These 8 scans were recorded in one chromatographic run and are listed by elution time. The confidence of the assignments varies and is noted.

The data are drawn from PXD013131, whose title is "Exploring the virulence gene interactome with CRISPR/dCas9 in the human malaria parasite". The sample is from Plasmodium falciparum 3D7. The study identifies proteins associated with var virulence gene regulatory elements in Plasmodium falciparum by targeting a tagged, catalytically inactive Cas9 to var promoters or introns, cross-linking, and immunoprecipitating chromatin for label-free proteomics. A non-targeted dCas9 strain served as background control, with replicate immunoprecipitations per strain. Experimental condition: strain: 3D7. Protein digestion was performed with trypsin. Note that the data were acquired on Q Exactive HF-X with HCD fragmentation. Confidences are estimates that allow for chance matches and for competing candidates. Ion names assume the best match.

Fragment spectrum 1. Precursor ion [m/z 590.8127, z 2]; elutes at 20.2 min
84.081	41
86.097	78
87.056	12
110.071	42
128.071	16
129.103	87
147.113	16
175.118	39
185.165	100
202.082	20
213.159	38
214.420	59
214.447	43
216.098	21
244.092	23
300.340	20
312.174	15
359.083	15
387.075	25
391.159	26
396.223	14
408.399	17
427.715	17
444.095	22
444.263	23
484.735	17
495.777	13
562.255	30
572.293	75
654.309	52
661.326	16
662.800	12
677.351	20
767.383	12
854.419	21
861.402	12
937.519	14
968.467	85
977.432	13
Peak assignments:
m/z 175.118: y(1) +R
m/z 312.174: y(2) +H
m/z 654.309: y(5) +NNN
m/z 767.383: y(6) +I
m/z 854.419: y(7) +S
m/z 427.715: y(7)++
m/z 968.467: y(8) +N
m/z 484.735: y(8)++
m/z 213.159: b(2) +LV
m/z 396.223: b(4)-H2O
m/z 185.165: a(2)
m/z 202.082: NS internal
m/z 86.097: L/I immonium
m/z 87.056: N immonium
m/z 110.071: H immonium
Suggested sequence: LVNSINNNHR (fairly confident)
Molecular formula: C48H81N19O16; Protein: Uncharacterized protein (PF3D7_0807600, C0H4S8); Protein positions: 960-969; Taxon: Plasmodium falciparum

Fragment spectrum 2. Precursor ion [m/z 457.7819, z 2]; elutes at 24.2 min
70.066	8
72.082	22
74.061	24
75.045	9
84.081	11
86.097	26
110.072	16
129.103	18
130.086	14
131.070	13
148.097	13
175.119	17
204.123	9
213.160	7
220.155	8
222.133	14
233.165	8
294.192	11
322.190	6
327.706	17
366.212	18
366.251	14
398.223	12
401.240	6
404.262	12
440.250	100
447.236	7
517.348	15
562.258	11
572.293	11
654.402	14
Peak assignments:
m/z 175.119: y(1) +R
m/z 404.262: y(3) +TK
m/z 517.348: y(4) +I
m/z 654.402: y(5) +H
m/z 327.706: y(5)++
m/z 401.240: y(6)++ +F
m/z 398.223: b(3) +IFH
m/z 233.165: a(2)
m/z 74.061: T immonium
m/z 84.081: K-NH3 immonium
m/z 86.097: L/I immonium
m/z 110.072: H immonium
Suggested sequence: IFHITKR (fairly confident)
Molecular formula: C43H71N13O9; Protein: 60S ribosomal protein L21 (PF3D7_1426000, Q8ILK3); Protein positions: 65-71; Taxon: Plasmodium falciparum

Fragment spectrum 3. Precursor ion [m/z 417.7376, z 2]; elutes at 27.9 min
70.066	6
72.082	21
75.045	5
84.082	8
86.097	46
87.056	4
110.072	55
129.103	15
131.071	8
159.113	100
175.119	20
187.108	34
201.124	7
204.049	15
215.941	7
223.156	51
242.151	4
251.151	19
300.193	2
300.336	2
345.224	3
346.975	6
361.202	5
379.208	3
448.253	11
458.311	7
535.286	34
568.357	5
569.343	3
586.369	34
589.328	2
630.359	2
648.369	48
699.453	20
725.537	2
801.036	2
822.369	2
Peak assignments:
m/z 175.119: y(1) +R
m/z 448.253: y(4) +SSV
m/z 535.286: y(5) +S
m/z 648.369: y(6) +L
m/z 187.108: b(2) +SV
m/z 300.193: b(3) +L
m/z 630.359: y(6)-H2O
m/z 159.113: a(2)
m/z 201.124: LS internal
m/z 72.082: V immonium
m/z 86.097: L/I immonium
Suggested sequence: SVLSSSVR (leaning)

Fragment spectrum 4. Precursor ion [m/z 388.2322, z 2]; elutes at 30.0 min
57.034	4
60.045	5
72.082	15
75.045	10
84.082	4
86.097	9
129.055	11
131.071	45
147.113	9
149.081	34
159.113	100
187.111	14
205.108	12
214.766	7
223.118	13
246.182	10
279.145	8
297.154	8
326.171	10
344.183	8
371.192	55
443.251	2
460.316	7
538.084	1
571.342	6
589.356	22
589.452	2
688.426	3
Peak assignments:
m/z 147.113: y(1) +K
m/z 246.182: y(2) +V
m/z 460.316: y(4) +TL
m/z 589.356: y(5) +E
m/z 688.426: y(6) +V
m/z 187.111: b(2) +SV
m/z 571.342: y(5)-H2O
m/z 60.045: a(1)
m/z 159.113: a(2)
m/z 326.171: ETL-H2O internal
m/z 344.183: ETL internal
m/z 443.251: VETL internal
m/z 72.082: V immonium
m/z 84.082: K-NH3 immonium
m/z 86.097: L/I immonium
Suggested sequence: SVETLVK (fairly confident)
Molecular formula: C34H62N8O12; Protein: Pyruvate kinase (PF3D7_0626800, C6KTA4); Protein positions: 51-57; Taxon: Plasmodium falciparum

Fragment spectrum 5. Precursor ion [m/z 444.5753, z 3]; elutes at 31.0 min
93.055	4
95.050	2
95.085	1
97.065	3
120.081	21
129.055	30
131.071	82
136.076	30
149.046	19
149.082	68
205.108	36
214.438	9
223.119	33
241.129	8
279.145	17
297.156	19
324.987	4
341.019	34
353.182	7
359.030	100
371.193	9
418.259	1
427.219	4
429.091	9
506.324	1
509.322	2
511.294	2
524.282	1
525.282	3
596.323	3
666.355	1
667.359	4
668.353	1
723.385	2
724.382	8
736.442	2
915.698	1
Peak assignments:
m/z 509.322: y(4)
m/z 736.442: y(6) +NI
m/z 418.259: y(7)++ +V
m/z 511.294: y(9)++ +AD
m/z 666.355: prec++
m/z 120.081: F immonium
m/z 136.076: Y immonium
Suggested sequence: FYADVNIHKPK (tentative)

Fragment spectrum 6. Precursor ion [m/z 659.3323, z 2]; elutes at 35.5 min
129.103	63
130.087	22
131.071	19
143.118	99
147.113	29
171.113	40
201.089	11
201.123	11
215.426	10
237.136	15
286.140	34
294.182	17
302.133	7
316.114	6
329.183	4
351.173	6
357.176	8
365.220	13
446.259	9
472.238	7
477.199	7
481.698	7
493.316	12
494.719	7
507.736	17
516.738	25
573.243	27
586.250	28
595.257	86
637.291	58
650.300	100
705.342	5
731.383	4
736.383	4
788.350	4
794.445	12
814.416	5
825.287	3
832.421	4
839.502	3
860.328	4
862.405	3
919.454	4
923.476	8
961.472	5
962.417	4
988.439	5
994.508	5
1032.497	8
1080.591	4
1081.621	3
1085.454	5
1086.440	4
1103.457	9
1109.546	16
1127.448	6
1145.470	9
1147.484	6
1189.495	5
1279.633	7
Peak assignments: no ion series assigned
Suggested sequence: no reliable match

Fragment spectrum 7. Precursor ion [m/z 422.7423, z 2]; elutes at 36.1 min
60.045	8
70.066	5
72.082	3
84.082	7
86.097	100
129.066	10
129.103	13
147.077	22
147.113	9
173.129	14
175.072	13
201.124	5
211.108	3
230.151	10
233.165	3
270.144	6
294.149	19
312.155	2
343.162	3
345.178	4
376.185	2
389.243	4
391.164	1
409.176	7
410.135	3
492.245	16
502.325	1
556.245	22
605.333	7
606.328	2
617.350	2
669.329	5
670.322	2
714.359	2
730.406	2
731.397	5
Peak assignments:
m/z 147.113: y(1) +K
m/z 389.243: y(3) +LE
m/z 502.325: y(4) +I
m/z 617.350: y(5) +D
m/z 731.397: y(6) +N
m/z 343.162: b(3) +LND
m/z 129.103: y(1)-H2O
m/z 714.359: y(6)-NH3
m/z 211.108: b(2)-NH3
m/z 84.082: K-NH3 immonium
m/z 86.097: L/I immonium
Suggested sequence: LNDILEK (fairly confident)
Molecular formula: C37H65N9O13

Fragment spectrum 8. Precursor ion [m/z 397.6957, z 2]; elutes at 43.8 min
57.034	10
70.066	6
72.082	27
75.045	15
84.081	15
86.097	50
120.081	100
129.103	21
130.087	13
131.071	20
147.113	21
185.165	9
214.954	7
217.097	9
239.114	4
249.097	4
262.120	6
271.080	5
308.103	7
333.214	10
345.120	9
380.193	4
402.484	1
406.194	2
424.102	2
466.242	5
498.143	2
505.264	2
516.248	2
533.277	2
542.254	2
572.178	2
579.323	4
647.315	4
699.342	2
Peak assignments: no ion series assigned
Suggested sequence: unknown